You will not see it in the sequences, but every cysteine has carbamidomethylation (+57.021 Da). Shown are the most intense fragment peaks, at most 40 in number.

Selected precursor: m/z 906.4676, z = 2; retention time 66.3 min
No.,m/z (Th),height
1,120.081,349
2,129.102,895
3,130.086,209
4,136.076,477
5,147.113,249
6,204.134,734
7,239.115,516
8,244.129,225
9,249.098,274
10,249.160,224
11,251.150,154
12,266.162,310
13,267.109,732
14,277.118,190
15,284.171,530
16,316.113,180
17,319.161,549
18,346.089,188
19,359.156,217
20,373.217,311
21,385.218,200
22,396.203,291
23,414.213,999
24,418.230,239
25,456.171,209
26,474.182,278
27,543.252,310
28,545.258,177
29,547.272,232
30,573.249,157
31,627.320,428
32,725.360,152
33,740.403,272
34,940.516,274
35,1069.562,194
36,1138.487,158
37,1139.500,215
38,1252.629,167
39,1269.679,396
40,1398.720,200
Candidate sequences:
1. YIHESLESIINQTHK, confident
Modified residues: none; Monoisotopic mass: 1810.9214 Da; Explained intensity: 63%; Cleavages seen: 9 of 14; From protein: Glycosyl transferase (PMI3195, B4F151); Residues: 21-35; Measured neutral mass: 1810.921 Da
Interpreted peaks: 129.10 y1-18; 130.09 y1-17; 136.08 imm(Y); 147.11 y1; 239.12 internal-TH; 249.10 internal-HE-18; 249.16 a2; 251.15 internal-IH; 266.16 y2-18; 267.11 internal-HE; 284.17 y2; 385.22 y3; 396.20 b3-18; 414.21 b3; 543.25 b4; 627.32 y5; 725.36 b6-18; 740.40 y6; 940.52 y8; 1069.56 y9; 1269.68 y11; 1398.72 y12
Probable co-eluting peptide: KDDDVVDAEFEEVDGK, 2+, precursor 905.40. Ions: 204.13 y2; 244.13 b2; 319.16 y3; 359.16 b3; 418.23 y4; 474.18 b4; 547.27 y5; 573.25 b5; 1138.49 y10

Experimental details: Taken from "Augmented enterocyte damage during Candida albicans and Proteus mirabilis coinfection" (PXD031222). Species in the dataset: Candida albicans and Proteus mirabilis HI4320. The sample: strain: HI4320; medium: KBM cell culture medium; treatment: none (unconditioned medium); time: 5 h. The proteins were cleaved with trypsin. Instrument = Q Exactive HF.